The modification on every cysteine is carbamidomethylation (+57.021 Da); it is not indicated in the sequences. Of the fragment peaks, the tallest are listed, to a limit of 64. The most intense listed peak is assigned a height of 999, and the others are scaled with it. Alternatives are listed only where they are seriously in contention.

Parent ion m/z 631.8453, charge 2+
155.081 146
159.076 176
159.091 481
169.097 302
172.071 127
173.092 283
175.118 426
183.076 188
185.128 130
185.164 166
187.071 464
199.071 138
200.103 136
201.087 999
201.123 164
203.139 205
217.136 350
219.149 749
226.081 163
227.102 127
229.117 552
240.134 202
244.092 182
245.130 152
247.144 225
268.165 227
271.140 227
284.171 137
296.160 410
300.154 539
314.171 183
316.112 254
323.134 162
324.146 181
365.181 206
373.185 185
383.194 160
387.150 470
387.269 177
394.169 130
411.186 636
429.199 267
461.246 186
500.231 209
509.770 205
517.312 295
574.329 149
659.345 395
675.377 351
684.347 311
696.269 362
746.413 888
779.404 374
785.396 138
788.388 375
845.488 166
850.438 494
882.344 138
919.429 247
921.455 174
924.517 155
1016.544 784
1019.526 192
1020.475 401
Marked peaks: 175.118 = y1 +R; 461.246 = y4 +TQG; 574.329 = y5 +L; 675.377 = y6 +T; 746.413 = y7 +A; 845.488 = y8 +V; 1016.544 = y10 +GN; 247.144 = b2 +FV; 219.149 = a2; 271.140 = internal-VGN
Possible peptides:
1) FVGNVATLTQGR - 0.99
Mods: none | Molecular formula: C55H91N17O17 | Calculated mass: 1261.6779 Da | Error: -1.5 ppm | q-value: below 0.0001 | Organism: Ruegeria pomeroyi | Precursor neutral mass: 1261.676 Da

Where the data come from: Species listed for the study: Alteromonas macleodii and Ruegeria pomeroyi DSS-3. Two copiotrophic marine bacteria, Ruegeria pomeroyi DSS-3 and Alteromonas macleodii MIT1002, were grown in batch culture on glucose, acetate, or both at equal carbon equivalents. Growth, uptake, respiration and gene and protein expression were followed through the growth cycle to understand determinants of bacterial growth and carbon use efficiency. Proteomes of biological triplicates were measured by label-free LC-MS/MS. Enzymatic digestion was performed using trypsin. MS instrument: Orbitrap Fusion.